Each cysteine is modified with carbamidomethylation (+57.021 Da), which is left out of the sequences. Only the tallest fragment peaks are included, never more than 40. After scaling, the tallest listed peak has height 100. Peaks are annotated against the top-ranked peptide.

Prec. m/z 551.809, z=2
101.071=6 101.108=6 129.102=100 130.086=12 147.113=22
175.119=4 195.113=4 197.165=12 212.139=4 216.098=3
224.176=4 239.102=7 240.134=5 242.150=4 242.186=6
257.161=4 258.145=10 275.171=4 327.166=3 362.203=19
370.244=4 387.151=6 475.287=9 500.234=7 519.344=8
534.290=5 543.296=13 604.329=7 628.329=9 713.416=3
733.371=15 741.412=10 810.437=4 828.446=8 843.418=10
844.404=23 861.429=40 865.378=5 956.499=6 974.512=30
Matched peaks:
* 147.113 = y1
* 275.171 = y2
* 362.203 = y3
* 475.287 = y4
* 604.329 = y5
* 733.371 = y6
* 861.429 = y7
* 974.512 = y8
* 242.186 = b2
* 370.244 = b3
* 628.329 = b5
* 741.412 = b6
* 828.446 = b7
* 956.499 = b8
* 129.102 = y1-H2O
* 130.086 = y1-NH3
* 257.161 = y2-H2O
* 258.145 = y2-NH3
* 843.418 = y7-H2O
* 844.404 = y7-NH3
* 224.176 = b2-H2O
* 810.437 = b7-H2O
* 101.108 = a1
* 713.416 = a6
* 543.296 = p-NH3++
* 216.098 = internal SQ
* 242.150 = internal IQ
* 387.151 = internal QEE
* 500.234 = internal IQEE
* 101.071 = imm(Q)
Call: KIQEEISQK
Posterior probability: 99%
Monoisotopic mass: 1101.6030 Da; Backbone bonds with an ion: 8 of 8; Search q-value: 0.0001; Observed mass: 1101.603 Da; Stretches of unproven order: none

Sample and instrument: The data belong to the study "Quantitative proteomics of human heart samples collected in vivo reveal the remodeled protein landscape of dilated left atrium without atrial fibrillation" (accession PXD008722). Sample species: Homo sapiens. Sample conditions: material: right atrium biopsy; clinical group: mitral valve regurgitation; fraction: 10. Peptides were generated by digestion with trypsin. Instrument and fragmentation method: Q Exactive, HCD.